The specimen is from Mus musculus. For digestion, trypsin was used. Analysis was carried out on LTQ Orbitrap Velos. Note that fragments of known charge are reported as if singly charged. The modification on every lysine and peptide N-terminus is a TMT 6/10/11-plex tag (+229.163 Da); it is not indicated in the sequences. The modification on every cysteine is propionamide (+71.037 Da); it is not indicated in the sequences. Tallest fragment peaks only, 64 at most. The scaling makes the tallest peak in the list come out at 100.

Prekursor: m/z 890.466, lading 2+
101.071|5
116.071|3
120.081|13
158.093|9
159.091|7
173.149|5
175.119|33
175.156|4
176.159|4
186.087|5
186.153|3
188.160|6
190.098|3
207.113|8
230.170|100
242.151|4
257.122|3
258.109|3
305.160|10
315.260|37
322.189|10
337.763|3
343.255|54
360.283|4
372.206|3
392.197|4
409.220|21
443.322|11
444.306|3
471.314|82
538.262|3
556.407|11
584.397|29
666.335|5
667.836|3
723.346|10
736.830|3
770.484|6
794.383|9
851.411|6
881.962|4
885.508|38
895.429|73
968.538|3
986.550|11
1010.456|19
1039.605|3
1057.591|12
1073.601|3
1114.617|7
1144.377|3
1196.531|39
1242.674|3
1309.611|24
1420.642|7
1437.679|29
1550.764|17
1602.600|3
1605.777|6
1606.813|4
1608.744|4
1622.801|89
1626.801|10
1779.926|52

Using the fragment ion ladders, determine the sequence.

Precursor: m/z 890.466; charge: 2+; neutral mass: 1778.917 Da.

y ladder from the C-terminus, baseline water + proton = 19.018:
y1 175.119: +156.101 = R
y2 322.189: +147.070 = F
y3 409.220: +87.031 = S
y4 538.262: +129.042 = E
y6 723.346: +185.084 = a gap that could be A + N, or G + Q
y7 794.383: +71.037 = A
y8 895.429: +101.046 = T
y9 1010.456: +115.027 = D
y10 1196.531: +186.075 = W
y11 1309.611: +113.080 = L/I
y12 1437.679: +128.068 = Q
MH+ minus the last y ion: 342.25 = L/I with the terminal +229.16

Stepping through the b ions from the N-terminus, beginning from a proton (1.007):
b1 343.255: +342.248 = L/I with the terminal +229.16
b2 471.314: +128.059 = Q
b3 584.397: +113.083 = L/I
b4 770.484: +186.087 = W
b5 885.508: +115.024 = D
b6 986.550: +101.042 = T
b7 1057.591: +71.041 = A
b8 1114.617: +57.026 = G
b9 1242.674: +128.057 = Q

The sequence assigned to this spectrum is LQIWDTAGQESFR, and its computed mass is 1778.915 Da. These steps cannot tell L from I.

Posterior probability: 0.99
Identified fragments:
- Q immonium, 101.07
- F immonium, 120.08
- y1-NH3, 158.09
- W immonium, 159.09
- y1, 175.12
- GQ internal, 186.09
- cleaved tag, 230.17
- QI internal, 242.15
- QE internal, 258.11
- y2-NH3, 305.16
- a1, 315.26
- y2, 322.19
- b1, 343.26
- y3-NH3, 392.20
- y3, 409.22
- a2, 443.32
- b2, 471.31
- y4, 538.26
- a3, 556.41
- b3, 584.40
- y6, 723.35
- b4, 770.48
- y7, 794.38
- precursor-NH3²⁺, 881.96
- b5, 885.51
- y8, 895.43
- b6-H2O, 968.54
- b6, 986.55
- y9, 1010.46
- b7, 1057.59
- b8, 1114.62
- y10, 1196.53
- b9, 1242.67
- y11, 1309.61
- y12-NH3, 1420.64
- y12, 1437.68
- precursor, 1779.93